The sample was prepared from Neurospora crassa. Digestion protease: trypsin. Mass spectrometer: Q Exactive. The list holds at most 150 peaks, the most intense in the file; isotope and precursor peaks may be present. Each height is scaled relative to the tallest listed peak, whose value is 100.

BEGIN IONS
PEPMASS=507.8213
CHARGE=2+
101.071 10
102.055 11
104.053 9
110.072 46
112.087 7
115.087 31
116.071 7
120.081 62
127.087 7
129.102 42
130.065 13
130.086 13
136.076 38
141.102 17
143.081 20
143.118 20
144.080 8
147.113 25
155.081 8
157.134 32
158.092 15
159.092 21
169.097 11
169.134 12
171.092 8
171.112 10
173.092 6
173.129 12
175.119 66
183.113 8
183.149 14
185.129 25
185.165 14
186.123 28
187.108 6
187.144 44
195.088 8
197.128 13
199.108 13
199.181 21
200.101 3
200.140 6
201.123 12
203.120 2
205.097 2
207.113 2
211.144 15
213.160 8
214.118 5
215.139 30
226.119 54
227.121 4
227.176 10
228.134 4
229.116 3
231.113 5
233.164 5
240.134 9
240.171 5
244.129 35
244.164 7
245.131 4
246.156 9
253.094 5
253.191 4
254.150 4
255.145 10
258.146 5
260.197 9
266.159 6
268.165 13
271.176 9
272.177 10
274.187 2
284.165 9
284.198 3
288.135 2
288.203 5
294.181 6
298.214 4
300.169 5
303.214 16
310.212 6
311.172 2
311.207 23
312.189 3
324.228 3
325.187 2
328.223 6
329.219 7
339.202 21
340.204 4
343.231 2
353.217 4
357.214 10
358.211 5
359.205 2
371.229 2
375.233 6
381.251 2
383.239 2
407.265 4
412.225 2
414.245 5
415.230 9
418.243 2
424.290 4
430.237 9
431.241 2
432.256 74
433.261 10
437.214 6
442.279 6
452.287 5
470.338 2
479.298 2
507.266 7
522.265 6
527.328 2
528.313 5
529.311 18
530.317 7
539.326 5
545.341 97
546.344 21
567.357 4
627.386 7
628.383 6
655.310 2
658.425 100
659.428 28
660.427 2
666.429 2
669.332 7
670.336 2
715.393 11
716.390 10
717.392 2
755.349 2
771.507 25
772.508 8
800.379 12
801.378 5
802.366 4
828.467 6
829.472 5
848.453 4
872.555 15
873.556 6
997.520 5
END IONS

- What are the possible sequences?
  AATLLIGSIR
How sure: 99%

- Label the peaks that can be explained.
  175.119 -> y1, 288.203 -> y2, 375.233 -> y3, 432.256 -> y4, 545.341 -> y5, 658.425 -> y6, 771.507 -> y7, 872.555 -> y8, 143.081 -> b2, 244.129 -> b3, 357.214 -> b4, 158.092 -> y1-NH3, 271.176 -> y2-NH3, 358.211 -> y3-NH3, 414.245 -> y4-H2O, 415.230 -> y4-NH3, 527.328 -> y5-H2O, 528.313 -> y5-NH3, 226.119 -> b3-H2O, 339.202 -> b4-H2O, 452.287 -> b5-H2O, 115.087 -> a2, 329.219 -> a4, 240.134 -> int(IGS-H2O), 258.146 -> int(IGS), 284.198 -> int(LIG), 310.212 -> int(TLL-H2O), 328.223 -> int(TLL), 371.229 -> int(LIGS), 112.087 -> imm R-NH3, 227.121 -> b3-H2O 13C, 245.131 -> b3 13C, 340.204 -> b4-H2O 13C, 433.261 -> y4 13C, 546.344 -> y5 13C, 659.428 -> y6 13C, 660.427 -> y6 13C2, 772.508 -> y7 13C, 873.556 -> y8 13C

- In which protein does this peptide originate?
  Pyruvate carboxylase (suc, Q7SHV6), residues 762 to 771.

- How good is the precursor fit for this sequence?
  Referenced to the computed m/z of 507.8189, the error is +4.6 ppm.